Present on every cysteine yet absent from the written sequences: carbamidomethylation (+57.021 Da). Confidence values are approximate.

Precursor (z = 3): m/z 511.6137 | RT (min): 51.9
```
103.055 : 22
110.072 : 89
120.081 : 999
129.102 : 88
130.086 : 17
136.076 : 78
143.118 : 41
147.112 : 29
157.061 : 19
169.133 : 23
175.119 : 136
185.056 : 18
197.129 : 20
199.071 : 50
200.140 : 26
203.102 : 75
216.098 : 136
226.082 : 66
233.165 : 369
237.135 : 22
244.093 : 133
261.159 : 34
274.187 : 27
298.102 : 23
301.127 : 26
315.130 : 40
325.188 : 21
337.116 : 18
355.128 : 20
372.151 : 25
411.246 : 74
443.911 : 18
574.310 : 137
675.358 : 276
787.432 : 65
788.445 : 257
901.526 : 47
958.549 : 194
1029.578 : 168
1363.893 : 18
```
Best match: FINEAGLLTYHVR (confident, 99%)
Error: +3.0 ppm; Share of listed intensity explained: 84%; Bond coverage: 10 of 12; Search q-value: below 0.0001; Protein match: DEAD/DEAH box helicase (FUT82_12490, A0AAE6M970); Neutral mass: 1531.819 Da; Residues the ladder does not order: F1-I2, N3-E4
Fragment matches:
110.072,H immonium
120.081,F immonium
136.076,Y immonium
175.119,y1
216.098,NE-CO internal
226.082,NE-H2O internal
233.165,a2
237.135,HV internal
244.093,NE internal
261.159,b2
274.187,y2
301.127,YH internal
315.130,NEA internal
372.151,NEAG internal
411.246,y3
574.310,y4
675.358,y5
788.445,y6
901.526,y7
958.549,y8
1029.578,y9

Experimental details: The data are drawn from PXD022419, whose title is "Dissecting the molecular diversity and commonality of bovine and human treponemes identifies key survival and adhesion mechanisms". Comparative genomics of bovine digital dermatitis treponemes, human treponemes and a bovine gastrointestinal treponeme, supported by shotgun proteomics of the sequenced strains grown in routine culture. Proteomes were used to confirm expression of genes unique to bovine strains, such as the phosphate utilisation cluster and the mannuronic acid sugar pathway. Recorded for this sample: material: cell pellet. Peptides were generated by digestion with trypsin. The spectra were recorded on Q Exactive.